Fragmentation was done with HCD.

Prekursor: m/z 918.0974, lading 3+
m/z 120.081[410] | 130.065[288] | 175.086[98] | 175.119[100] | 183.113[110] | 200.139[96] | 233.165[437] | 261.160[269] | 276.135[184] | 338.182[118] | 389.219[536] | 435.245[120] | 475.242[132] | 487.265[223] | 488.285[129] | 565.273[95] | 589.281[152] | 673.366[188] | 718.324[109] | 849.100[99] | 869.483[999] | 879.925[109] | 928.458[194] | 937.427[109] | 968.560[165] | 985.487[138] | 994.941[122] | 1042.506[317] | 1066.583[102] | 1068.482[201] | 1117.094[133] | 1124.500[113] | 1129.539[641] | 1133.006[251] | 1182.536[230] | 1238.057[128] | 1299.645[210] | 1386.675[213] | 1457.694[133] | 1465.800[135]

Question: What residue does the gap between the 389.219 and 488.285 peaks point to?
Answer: The residue mass of valine (V) is 99.068, which matches the gap of 99.066.

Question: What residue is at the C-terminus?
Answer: R (arginine).

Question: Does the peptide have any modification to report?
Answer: No reportable modification.

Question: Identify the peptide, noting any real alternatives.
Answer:
1) LFQVEFDDATEASGISGGPLENHYR - 99%

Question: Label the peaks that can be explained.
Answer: 175.12 y1, 338.18 y2, 475.24 y3, 589.28 y4, 718.32 y5, 928.46 y7, 985.49 y8, 1042.51 y9, 1129.54 y10, 565.27 y10^2+, 1299.65 y12, 1386.68 y13, 1457.69 y14, 879.93 y17^2+, 937.43 y18^2+, 994.94 y19^2+, 1068.48 y20^2+, 1133.01 y21^2+, 1182.54 y22^2+, 261.16 b2, 389.22 b3, 488.29 b4, 1124.50 y21-NH3^2+, 1238.06 y23-NH3^2+, 233.17 a2, 276.14 FQ internal, 120.08 F immonium

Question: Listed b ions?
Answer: b2, b3 and b4.

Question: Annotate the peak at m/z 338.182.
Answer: m/z: 338.182 | Ion: y2 | Description: the last 2 residues (YR), charge 1+

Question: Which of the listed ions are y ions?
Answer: y1, y2, y3, y4, y5, y7, y8, y9, y10, y12, y13, y14, y17, y18, y19, y20, y21 and y22.

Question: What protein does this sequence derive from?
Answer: Carbonic anhydrase 5A, mitochondrial (CA5A, P35218), residues 101 to 125.